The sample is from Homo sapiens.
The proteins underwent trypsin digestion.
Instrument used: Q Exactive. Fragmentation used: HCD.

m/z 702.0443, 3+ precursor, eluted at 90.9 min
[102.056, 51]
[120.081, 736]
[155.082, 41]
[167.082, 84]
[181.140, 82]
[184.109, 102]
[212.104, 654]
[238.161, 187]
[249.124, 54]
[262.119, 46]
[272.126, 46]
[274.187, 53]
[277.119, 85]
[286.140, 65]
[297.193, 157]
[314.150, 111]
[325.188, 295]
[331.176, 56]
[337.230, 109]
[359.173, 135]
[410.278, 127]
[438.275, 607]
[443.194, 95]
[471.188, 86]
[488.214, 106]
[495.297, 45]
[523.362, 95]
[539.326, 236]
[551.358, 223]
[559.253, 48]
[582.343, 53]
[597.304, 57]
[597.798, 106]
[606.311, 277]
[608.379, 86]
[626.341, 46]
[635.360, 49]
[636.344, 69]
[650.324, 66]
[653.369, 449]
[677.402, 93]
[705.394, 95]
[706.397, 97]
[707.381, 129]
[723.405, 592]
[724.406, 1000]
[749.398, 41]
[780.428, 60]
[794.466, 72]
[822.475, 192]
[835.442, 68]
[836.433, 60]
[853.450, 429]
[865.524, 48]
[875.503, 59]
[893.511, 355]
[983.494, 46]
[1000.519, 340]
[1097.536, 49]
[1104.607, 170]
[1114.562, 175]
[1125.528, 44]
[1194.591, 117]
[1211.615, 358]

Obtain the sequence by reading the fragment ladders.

The neutral mass of the precursor (m/z 702.0443, 3+) is 2103.111 Da.

Reading from the C-terminal end, the y series starts at water plus a proton (19.018):
y1 181.140: +162.122 = R(+6.02)
y2 238.161: +57.021 = G
y3 337.230: +99.069 = V
y5 539.326: +202.096 = perhaps A + M, or C + V, or T + T (order unknown)
y6 653.369: +114.043 = N
y7 724.406: +71.037 = A
y8 853.450: +129.044 = E
y9 1000.519: +147.069 = F
y10 1114.562: +114.043 = N
y11 1211.615: +97.053 = P
Beyond the last y ion, up to the whole peptide (MH+): 892.50 = an unread stretch

b ladder, starting at 1.007 for a proton, read from the N-terminus:
b2 155.082: +154.075 = perhaps G + P (order unknown)
b3 212.104: +57.022 = G
b4 325.188: +113.084 = L/I
b5 438.275: +113.087 = L/I
b6 551.358: +113.083 = L/I
b7 608.379: +57.021 = G
b8 723.405: +115.026 = D
b9 822.475: +99.070 = V
b10 893.511: +71.036 = A
b12 1104.607: +211.096 = perhaps N + P (order unknown)

The steps fix [154.075 Da]GLLLGDVAPNFEAN[202.096 Da]VGR[+6.0201], where a mass stands for residues that they leave open. I and L are not distinguished.

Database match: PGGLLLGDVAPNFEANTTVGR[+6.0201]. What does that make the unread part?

PG accounts for the 154.075 gap (calc. 154.074).
TT accounts for the 202.096 gap (calc. 202.095).
The whole peptide comes to 2103.106 Da, against 2103.111 measured.

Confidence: 0.99
Fragment ions:
| m/z | ion |
|---|---|
| 181.140 | y(1) |
| 238.161 | y(2) |
| 337.230 | y(3) |
| 539.326 | y(5) |
| 653.369 | y(6) |
| 724.406 | y(7) |
| 853.450 | y(8) |
| 1000.519 | y(9) |
| 1114.562 | y(10) |
| 1211.615 | y(11) |
| 606.311 | y(11)^2 |
| 155.082 | b(2) |
| 212.104 | b(3) |
| 325.188 | b(4) |
| 438.275 | b(5) |
| 551.358 | b(6) |
| 608.379 | b(7) |
| 723.405 | b(8) |
| 822.475 | b(9) |
| 893.511 | b(10) |
| 1104.607 | b(12) |
| 635.360 | y(6)-18 |
| 636.344 | y(6)-17 |
| 706.397 | y(7)-18 |
| 707.381 | y(7)-17 |
| 835.442 | y(8)-18 |
| 983.494 | y(9)-17 |
| 1097.536 | y(10)-17 |
| 1194.591 | y(11)-17 |
| 597.304 | y(11)-18^2 |
| 597.798 | y(11)-17^2 |
| 705.394 | b(8)-18 |
| 875.503 | b(10)-18 |
| 184.109 | a(3) |
| 297.193 | a(4) |
| 410.278 | a(5) |
| 523.362 | a(6) |
| 249.124 | int FE-28 |
| 262.119 | int NF |
| 272.126 | int GDV |
| 277.119 | int FE |
| 286.140 | int LGD |
| 359.173 | int PNF |
| 488.214 | int PNFE |
| 559.253 | int PNFEA |
| 102.056 | imm E |
| 120.081 | imm F |